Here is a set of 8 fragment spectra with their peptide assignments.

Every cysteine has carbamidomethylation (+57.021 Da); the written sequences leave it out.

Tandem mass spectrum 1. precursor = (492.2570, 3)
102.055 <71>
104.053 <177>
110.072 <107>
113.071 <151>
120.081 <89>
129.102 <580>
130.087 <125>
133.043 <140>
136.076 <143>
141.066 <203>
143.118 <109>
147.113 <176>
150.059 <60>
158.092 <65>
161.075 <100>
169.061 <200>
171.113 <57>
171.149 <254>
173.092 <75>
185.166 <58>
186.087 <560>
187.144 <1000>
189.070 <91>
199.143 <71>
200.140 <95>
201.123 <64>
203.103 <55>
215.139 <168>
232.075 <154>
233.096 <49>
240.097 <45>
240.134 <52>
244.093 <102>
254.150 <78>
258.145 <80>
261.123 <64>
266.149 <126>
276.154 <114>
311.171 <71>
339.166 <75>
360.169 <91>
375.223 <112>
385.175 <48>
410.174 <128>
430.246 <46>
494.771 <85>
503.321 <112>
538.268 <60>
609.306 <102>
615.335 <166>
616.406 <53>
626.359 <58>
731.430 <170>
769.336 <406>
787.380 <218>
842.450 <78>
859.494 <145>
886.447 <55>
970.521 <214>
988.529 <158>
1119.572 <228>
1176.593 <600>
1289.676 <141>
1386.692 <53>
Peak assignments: y10 = 1176.593, y1-H2O = 129.102, b2 = 186.087, y9 = 1119.572, y8-H2O = 970.521, b2-NH3 = 169.061, imm(M) = 104.053, y1 = 147.113, y6 = 731.430, y8 = 988.529, y7 = 859.494, y11 = 1289.676, y1-NH3 = 130.087, y2 = 276.154, y3 = 375.223, y4 = 503.321, y8^2+ = 494.771, y2-H2O = 258.145, y7-NH3 = 842.450, b4-NH3 = 339.166, imm(E) = 102.055, a2 = 158.092, y5 = 616.406, y12-NH3 = 1386.692, y7^2+ = 430.246
Peptide matches: {"ANLGMEQDIKVEK": "almost certain, 99%"}
Chemical formula: C62H107N17O22S
Taxon: Nematostella vectensis

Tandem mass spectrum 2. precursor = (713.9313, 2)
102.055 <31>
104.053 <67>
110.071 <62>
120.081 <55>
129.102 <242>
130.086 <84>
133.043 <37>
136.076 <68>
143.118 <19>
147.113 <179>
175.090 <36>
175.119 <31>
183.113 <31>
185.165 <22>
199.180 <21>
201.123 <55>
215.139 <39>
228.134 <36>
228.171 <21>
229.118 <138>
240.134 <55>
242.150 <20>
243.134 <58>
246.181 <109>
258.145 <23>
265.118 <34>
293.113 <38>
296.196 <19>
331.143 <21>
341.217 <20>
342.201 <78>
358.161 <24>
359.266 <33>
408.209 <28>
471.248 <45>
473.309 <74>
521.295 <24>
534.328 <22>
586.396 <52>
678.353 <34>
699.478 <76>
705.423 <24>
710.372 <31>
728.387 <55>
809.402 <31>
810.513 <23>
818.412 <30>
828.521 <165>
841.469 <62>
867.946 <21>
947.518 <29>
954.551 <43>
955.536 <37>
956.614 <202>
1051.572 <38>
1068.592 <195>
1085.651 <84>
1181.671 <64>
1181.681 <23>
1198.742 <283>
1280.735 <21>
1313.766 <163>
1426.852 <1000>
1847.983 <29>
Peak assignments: precursor = 1426.852, y10 = 1198.742, y1-H2O = 129.102, y8 = 956.614, b9 = 1068.592, y1 = 147.113, y7 = 828.521, y11 = 1313.766, b2 = 229.118, y2 = 246.181, y1-NH3 = 130.086, y9 = 1085.651, b3 = 342.201, y6 = 699.478, y4 = 473.309, b7 = 841.469, int LE = 243.134, int EK-H2O = 240.134, a2 = 201.123, b6 = 728.387, y5 = 586.396, b4 = 471.248, b8 = 954.551, int LE-CO = 215.139, b9-NH3 = 1051.572, int IN = 228.134, y3 = 359.266, b6-H2O = 710.372, imm(E) = 102.055, precursor-NH3^2+ = 705.423, int DLE = 358.161, b10 = 1181.681, y7-H2O = 810.513, int EK = 258.145, y9-H2O^2+ = 534.328, b11 = 1280.735, y2-H2O = 228.171, int IIN = 341.217
Peptide matches: {"LDLEKEIINLVK": "almost certain, 99%"}
Chemical formula: C65H115N15O20
Taxon: Nematostella vectensis

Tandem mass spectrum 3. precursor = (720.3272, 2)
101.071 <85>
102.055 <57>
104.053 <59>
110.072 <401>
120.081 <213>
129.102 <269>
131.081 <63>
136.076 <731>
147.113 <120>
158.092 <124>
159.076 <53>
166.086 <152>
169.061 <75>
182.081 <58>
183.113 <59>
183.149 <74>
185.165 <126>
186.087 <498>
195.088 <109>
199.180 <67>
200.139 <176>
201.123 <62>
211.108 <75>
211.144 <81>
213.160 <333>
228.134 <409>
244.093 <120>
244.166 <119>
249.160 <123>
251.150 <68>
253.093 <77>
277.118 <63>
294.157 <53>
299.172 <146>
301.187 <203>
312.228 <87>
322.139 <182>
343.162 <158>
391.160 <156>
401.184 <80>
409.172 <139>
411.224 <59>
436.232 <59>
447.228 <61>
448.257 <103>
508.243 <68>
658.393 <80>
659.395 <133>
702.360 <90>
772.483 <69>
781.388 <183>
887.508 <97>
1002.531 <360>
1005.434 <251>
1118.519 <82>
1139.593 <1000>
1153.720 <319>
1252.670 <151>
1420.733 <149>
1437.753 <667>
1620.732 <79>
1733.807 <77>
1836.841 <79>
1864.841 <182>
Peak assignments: imm(Y) = 136.076, y1-H2O = 129.102, y8 = 1005.434, imm(F) = 120.081, b3 = 322.139, y1 = 147.113, y9 = 1118.519, a2 = 131.081, y3 = 411.224, imm(M) = 104.053, b2 = 159.076
Peptide matches: {"SAYLSNDMFYTK": "highly likely, 90%"}
Chemical formula: C65H94N14O21S
Taxon: Nematostella vectensis

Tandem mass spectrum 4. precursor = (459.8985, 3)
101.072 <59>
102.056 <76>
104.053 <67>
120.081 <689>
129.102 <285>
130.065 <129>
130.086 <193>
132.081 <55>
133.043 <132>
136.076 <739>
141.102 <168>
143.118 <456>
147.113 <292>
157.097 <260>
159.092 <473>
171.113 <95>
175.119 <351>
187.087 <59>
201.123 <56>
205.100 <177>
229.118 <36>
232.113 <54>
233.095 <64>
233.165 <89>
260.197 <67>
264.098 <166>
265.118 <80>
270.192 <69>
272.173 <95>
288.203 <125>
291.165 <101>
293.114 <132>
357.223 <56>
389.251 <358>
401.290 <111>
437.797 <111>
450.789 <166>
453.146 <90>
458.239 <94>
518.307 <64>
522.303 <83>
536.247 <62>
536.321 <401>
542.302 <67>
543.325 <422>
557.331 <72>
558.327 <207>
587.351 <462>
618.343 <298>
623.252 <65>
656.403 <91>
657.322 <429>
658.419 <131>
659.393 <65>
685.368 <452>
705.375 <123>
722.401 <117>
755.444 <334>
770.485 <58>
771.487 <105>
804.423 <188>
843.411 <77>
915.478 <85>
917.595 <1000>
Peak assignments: imm(Y) = 136.076, y5 = 587.351, a2 = 143.118, y1 = 175.119, y7 = 755.444, imm(C(cam)) = 133.043, y2 = 288.203, y3 = 401.290, b2 = 171.113, y8^2+ = 458.239, int YEC = 453.146, y8 = 915.478, imm(E) = 102.056, y2-H2O = 270.192, b5 = 623.252
Peptide matches: {"GIYECPAGEILR": "almost certain, 99%"}
Chemical formula: C60H96N16O19S
Taxon: Nematostella vectensis

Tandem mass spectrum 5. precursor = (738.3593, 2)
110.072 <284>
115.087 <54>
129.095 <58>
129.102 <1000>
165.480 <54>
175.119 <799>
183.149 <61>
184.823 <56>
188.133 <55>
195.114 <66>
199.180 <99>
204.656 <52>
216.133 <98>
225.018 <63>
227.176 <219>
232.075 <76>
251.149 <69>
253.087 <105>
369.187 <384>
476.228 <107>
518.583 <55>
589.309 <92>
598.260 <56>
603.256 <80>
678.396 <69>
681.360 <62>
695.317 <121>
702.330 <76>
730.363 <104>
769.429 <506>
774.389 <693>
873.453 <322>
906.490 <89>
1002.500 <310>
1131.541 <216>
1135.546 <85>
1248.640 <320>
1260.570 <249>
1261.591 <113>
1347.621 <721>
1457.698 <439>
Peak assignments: y1 = 175.119, y11 = 1347.621, y6 = 774.389, y7 = 873.453, y8 = 1002.500, y10 = 1260.570, y9 = 1131.541, y3 = 476.228, b2 = 216.133, y4 = 589.309, b5 = 603.256, b6 = 702.330
Peptide matches: {"KSEEEVGQIWDR": "almost certain, 99%"}
Chemical formula: C63H98N18O23
Taxon: Nematostella vectensis

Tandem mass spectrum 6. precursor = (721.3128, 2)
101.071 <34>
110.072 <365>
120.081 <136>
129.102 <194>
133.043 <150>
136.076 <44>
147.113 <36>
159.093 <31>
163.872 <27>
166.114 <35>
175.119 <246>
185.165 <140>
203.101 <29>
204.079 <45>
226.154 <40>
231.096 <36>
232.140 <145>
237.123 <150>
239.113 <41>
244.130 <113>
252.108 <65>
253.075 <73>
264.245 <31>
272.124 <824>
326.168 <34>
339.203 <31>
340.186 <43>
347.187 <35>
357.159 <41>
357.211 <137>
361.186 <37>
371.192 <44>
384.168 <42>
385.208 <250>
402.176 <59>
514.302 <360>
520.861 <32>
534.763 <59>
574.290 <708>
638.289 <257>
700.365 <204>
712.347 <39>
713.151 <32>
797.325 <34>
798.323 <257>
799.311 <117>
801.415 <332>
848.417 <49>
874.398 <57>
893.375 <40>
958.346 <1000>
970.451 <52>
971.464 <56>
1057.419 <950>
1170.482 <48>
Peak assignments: y8 = 958.346, y9 = 1057.419, b3 = 272.124, y6 = 638.289, y7 = 798.323, b4 = 385.208, y1 = 175.119, imm(C(cam)) = 133.043, y2 = 232.140, a4 = 357.211, a3 = 244.130, imm(Y) = 136.076, y3 = 361.186
Peptide matches: {"GDVIVCCGGYEGR": "almost certain, 99%"}
Chemical formula: C58H92N18O21S2
Taxon: Nematostella vectensis

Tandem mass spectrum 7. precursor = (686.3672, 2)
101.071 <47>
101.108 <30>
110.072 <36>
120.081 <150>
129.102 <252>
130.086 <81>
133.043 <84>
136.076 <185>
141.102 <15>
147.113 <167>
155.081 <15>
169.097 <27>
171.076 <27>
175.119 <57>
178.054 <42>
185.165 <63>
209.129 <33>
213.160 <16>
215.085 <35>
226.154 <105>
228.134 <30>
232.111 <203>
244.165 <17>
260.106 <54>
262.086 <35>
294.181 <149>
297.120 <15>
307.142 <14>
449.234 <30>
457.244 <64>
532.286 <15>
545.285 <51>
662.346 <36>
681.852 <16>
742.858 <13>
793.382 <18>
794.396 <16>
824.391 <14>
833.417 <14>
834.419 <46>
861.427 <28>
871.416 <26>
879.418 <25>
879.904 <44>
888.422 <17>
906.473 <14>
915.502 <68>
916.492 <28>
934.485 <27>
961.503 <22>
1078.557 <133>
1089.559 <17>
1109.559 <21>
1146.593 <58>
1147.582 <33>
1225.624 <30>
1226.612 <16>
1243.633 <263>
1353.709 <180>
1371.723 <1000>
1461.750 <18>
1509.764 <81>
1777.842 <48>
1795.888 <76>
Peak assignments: precursor = 1371.723, y11 = 1243.633, y1-H2O = 129.102, imm(Y) = 136.076, y1 = 147.113, imm(F) = 120.081, y2 = 294.181, b10 = 1078.557, b2 = 226.154, y1-NH3 = 130.086, y3 = 457.244, y9^2+ = 545.285, b2-NH3 = 209.129, a1 = 101.108, b11 = 1225.624, y9 = 1089.559, y11-NH3 = 1226.612
Peptide matches: {"KPGPSTFTVYFK": "almost certain, 99%"}
Chemical formula: C67H98N14O17

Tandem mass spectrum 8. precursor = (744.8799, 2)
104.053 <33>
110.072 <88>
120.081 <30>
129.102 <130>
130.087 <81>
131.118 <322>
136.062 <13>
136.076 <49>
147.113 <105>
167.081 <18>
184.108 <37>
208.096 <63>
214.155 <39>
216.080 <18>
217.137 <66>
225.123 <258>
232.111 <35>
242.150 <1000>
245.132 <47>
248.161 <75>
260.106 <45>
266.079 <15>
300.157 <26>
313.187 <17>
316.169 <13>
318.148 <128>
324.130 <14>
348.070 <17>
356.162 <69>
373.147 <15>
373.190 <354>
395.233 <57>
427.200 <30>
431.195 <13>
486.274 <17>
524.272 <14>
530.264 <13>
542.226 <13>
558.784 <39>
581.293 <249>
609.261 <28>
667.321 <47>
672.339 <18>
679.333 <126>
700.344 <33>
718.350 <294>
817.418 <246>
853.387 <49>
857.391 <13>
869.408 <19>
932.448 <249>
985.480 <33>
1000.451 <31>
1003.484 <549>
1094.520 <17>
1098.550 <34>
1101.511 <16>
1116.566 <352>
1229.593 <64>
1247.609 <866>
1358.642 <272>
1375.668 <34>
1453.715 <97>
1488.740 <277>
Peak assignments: b2 = 242.150, y11 = 1247.609, y9 = 1003.484, b3 = 373.190, y10 = 1116.566, y6 = 718.350, y12-NH3 = 1358.642, b2-NH3 = 225.123, y8 = 932.448, y5 = 581.293, y7 = 817.418, y1-H2O = 129.102, y12-H2O^2+ = 679.333, y1 = 147.113, imm(H) = 110.072, y1-NH3 = 130.087, y2 = 248.161, b3-NH3 = 356.162, int ML-CO = 217.137, y11-H2O = 1229.593, y3 = 395.233, int ML = 245.132, int QM = 260.106, y10^2+ = 558.784, a2 = 214.155, int QM-CO = 232.111, y12 = 1375.668, y10-H2O = 1098.550, y9-H2O = 985.480, imm(M) = 104.053, y6-H2O = 700.344, imm(F) = 120.081, int LAD = 300.157, b6 = 672.339, b4 = 486.274, b10 = 1094.520, int HGE = 324.130, y4 = 524.272, int MLA = 316.169, int MLAD = 431.195
Peptide matches: {"IQMLADVHGEFTK": "almost certain, 99%"}
Chemical formula: C66H105N17O20S
Taxon: Nematostella vectensis

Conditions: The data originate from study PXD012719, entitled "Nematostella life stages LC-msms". The sample under study is from Nematostella vectensis. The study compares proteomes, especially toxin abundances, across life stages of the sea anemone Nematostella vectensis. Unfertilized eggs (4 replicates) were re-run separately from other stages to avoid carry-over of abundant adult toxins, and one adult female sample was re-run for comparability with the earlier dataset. Proteolysis: trypsin. Measured on Q Exactive. These are deconvoluted peaks, so an ion of higher charge, the precursor included, can appear at its 1+ m/z.